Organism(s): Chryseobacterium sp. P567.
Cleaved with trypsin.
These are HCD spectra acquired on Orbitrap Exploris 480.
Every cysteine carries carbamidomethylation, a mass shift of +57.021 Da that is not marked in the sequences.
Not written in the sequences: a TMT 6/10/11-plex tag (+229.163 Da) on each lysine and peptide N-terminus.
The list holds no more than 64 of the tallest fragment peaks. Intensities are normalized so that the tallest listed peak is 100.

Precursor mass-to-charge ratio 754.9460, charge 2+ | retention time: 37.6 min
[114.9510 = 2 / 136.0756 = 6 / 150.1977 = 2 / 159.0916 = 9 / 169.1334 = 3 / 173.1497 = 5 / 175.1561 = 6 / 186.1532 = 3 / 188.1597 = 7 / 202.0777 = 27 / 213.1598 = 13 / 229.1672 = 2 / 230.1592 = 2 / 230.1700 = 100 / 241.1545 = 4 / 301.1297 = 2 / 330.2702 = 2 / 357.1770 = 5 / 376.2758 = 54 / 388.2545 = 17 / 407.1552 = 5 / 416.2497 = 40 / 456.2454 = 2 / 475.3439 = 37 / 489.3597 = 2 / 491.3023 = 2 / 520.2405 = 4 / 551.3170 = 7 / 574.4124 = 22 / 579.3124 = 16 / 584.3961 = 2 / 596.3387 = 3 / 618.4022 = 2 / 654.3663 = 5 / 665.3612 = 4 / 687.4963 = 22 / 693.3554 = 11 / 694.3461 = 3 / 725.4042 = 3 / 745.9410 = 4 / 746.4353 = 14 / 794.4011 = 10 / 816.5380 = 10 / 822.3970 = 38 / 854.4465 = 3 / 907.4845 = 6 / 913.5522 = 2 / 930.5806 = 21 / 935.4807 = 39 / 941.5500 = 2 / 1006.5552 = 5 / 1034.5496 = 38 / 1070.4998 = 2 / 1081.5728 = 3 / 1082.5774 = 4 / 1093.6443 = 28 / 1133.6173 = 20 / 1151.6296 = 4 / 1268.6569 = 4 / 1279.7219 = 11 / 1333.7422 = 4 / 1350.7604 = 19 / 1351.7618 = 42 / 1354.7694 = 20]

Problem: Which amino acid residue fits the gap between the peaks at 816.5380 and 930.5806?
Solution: The match is asparagine (N): gap 114.0426, residue mass 114.0429.

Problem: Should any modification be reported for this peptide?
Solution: No, nothing to report.

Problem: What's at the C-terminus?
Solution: Lysine (K).

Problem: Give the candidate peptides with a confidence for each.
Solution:
1. WYNELVVK	99%

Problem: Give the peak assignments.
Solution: imm. Y = 136.0756, imm. W = 159.0916, int(LV) = 213.1598, cleaved tag = 230.1700, int(NEL) = 357.1770, y1 = 376.2758, a1 = 388.2545, int(YNE) = 407.1552, b1 = 416.2497, int(NELV) = 456.2454, y2 = 475.3439, int(YNEL) = 520.2405, a2 = 551.3170, y3 = 574.4124, b2 = 579.3124, a3 = 665.3612, y4 = 687.4963, b3 = 693.3554, precursor-H2O(2+) = 745.9410, precursor-NH3(2+) = 746.4353, a4 = 794.4011, y5 = 816.5380, b4 = 822.3970, a5 = 907.4845, y6-NH3 = 913.5522, y6 = 930.5806, b5 = 935.4807, a6 = 1006.5552, b6 = 1034.5496, y7 = 1093.6443, b7 = 1133.6173

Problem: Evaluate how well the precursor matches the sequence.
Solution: Theory gives m/z 754.9475; the error is then -2.0 ppm.